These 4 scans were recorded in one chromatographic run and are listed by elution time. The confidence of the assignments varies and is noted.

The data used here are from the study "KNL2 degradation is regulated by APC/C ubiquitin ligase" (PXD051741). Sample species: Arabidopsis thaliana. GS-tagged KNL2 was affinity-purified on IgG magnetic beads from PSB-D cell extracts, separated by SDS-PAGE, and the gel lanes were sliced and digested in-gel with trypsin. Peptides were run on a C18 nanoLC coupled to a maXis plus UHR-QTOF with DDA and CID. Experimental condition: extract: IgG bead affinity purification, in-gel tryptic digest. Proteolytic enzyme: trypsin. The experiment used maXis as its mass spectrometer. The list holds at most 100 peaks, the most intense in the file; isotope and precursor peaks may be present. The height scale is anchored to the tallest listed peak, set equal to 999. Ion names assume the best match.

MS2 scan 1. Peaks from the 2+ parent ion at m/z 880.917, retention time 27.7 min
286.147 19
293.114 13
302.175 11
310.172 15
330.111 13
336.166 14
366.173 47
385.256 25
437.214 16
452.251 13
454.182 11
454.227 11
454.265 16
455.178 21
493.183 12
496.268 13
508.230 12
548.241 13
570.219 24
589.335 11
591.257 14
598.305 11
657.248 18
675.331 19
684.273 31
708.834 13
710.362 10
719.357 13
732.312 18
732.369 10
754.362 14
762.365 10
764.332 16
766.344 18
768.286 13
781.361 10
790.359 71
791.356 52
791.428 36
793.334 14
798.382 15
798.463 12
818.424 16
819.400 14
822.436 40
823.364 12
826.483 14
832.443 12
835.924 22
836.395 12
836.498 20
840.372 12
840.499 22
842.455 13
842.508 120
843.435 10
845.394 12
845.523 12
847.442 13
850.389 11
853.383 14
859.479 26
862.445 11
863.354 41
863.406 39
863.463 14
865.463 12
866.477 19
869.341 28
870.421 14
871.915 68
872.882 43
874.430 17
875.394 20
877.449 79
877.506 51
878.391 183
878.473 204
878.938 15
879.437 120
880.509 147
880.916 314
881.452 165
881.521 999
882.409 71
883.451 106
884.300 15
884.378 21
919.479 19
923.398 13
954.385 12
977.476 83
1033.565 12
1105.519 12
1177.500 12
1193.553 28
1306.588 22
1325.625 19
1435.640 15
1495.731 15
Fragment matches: 310.172 (y2 +YK); 452.251 (y4 +AA); 366.173 (b3 +EHV); 437.214 (b4 +A); 684.273 (b6 +C(cam)S); 840.372 (b8 +VG); 548.241 (b11(2+) +TGP); 1306.588 (y13-H2O); 923.398 (b9-H2O); 871.915 (parent-H2O(2+)); 880.916 (parent(2+))
Putative peptide: EHVAC(cam)SVGTGPVDAAYK - fairly high, 90%
PTMs: carbamidomethylation on C5
Explained intensity: 13%
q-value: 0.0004
Observed mass: 1759.819 Da

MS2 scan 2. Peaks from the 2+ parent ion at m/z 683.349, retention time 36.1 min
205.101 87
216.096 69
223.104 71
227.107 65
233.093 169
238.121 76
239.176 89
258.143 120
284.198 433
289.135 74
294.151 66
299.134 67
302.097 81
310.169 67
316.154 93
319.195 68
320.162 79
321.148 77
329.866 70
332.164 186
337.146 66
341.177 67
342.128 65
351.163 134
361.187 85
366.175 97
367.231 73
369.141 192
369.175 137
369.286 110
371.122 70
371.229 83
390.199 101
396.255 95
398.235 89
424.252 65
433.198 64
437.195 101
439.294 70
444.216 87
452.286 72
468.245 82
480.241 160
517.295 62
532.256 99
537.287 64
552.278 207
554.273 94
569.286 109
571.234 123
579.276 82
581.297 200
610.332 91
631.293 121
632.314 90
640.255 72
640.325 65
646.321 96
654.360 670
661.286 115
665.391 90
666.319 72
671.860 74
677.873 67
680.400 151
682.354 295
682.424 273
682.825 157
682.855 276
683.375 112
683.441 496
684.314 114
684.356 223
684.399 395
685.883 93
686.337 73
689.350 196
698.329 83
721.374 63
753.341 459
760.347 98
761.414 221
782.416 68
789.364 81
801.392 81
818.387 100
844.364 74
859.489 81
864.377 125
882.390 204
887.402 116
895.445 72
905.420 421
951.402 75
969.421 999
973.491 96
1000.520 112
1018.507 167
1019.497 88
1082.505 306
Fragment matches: 294.151 (y2 +M(ox)K); 581.297 (y5 +SSL); 753.341 (y7 +GD); 882.390 (y8 +E); 969.421 (y9 +S); 1082.505 (y10 +I); 284.198 (b3 +VAL); 517.295 (y5-CH4SO); 689.350 (y7-CH4SO); 818.387 (y8-CH4SO); 864.377 (y8-H2O); 905.420 (y9-CH4SO); 951.402 (y9-H2O); 1018.507 (y10-CH4SO); 302.097 (int(EGD))
Putative peptide: VALISEGDSSLM(ox)K - high, 99%
PTMs: oxidation on M12
Explained intensity: 28%
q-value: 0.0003
Observed mass: 1364.683 Da

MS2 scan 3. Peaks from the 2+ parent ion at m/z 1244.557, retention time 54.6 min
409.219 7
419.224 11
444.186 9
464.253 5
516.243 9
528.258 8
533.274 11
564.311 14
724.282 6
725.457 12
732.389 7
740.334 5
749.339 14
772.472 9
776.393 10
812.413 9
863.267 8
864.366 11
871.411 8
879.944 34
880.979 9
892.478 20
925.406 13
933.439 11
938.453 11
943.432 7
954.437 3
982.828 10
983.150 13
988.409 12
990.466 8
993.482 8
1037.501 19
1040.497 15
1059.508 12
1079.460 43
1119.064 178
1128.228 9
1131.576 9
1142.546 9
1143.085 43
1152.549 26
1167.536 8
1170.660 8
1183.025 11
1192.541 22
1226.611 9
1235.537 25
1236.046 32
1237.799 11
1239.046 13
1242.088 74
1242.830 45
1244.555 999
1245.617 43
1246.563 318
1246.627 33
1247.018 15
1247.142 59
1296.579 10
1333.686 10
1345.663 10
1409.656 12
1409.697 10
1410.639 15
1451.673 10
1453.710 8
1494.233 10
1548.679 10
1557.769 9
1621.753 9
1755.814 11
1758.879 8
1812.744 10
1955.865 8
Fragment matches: 419.224 (y4); 533.274 (y5 +N); 749.339 (y7 +SE); 864.366 (y8 +D); 1079.460 (y10 +SQ); 1192.541 (y11 +L); 564.311 (b5); 1296.579 (b11); 1409.656 (b12 +L); 1955.865 (b17); 516.243 (y5-NH3); 1235.537 (parent-H2O(2+)); 1244.555 (parent(2+)); 1236.046 (parent-H2O(2+) M+1)
Putative peptide: YSSLLLEDDEMLSQDSENQSGK - fairly high, 90%
PTMs: none
Explained intensity: 47%
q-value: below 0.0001
Observed mass: 2487.099 Da

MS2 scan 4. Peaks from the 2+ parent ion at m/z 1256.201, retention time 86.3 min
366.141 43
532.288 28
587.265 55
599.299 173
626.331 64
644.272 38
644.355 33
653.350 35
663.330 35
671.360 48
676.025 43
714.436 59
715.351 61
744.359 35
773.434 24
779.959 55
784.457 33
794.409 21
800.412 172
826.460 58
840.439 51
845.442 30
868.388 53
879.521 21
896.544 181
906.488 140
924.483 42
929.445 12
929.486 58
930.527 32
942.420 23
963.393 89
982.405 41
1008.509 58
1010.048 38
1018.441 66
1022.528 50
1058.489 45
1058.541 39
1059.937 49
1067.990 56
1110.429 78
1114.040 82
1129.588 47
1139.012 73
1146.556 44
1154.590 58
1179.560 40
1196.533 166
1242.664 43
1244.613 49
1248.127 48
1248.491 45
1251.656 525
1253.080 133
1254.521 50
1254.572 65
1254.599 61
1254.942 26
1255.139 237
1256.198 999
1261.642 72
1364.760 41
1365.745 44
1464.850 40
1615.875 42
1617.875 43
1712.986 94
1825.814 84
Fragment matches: 800.412 (y7); 929.445 (y8 +E); 1242.664 (y11 +SLL); 1615.875 (y14 +PYL); 929.486 (y16(2+) +LE); 896.544 (b8); 879.521 (b8-NH3); 1256.198 (parent(2+))
Putative peptide: LLILSNLEPYLSLLEPELNAEK - low, 60%
Observed mass: 2510.387 Da